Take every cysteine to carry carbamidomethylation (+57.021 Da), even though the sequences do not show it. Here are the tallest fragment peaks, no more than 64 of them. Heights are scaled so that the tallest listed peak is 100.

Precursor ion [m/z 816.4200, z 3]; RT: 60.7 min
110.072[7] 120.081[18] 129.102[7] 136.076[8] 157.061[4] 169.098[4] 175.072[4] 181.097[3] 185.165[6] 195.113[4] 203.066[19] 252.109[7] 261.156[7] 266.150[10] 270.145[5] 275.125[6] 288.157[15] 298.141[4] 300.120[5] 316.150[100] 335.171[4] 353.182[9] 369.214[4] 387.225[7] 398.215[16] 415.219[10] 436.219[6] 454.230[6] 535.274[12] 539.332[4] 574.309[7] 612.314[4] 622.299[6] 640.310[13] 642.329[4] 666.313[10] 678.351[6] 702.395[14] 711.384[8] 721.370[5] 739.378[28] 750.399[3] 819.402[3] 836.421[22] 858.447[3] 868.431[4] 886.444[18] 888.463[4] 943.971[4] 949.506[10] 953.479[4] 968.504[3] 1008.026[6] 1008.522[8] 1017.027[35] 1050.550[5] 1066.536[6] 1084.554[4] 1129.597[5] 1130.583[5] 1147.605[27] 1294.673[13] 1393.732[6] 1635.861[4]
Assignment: SDIVPPASTWVFPTLGIMHHNK (confidence 0.99)
Formula: C113H171N29O30S
Precursor mass error: -3.5 ppm
Protein's organism: Homo sapiens
Neutral mass: 2446.238 Da
Peak annotations:
  261.156 y2
  398.215 y3
  535.274 y4
  666.313 y5
  836.421 y7
  949.506 y8
  1050.550 y9
  1147.605 y10
  574.309 y10(2+)
  1294.673 y11
  1393.732 y12
  968.504 y17(2+)
  1017.027 y18(2+)
  203.066 b2
  316.150 b3
  415.219 b4
  129.102 y1-H2O
  1129.597 y10-H2O
  1130.583 y10-NH3
  1008.026 y18-H2O(2+)
  1008.522 y18-NH3(2+)
  298.141 b3-H2O
  175.072 a2
  288.157 a3
  387.225 a4
  169.098 int. PA
  195.113 int. PP
  252.109 int. HN
  266.150 int. PPA
  275.125 int. HH
  353.182 int. PPAS
  369.214 int. PTLG
  454.230 int. PPAST
  640.310 int. PPASTW
  642.329 int. PASTWV
  110.072 immonium H
  120.081 immonium F

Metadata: Derived from Homo sapiens. Ions fragmented via HCD.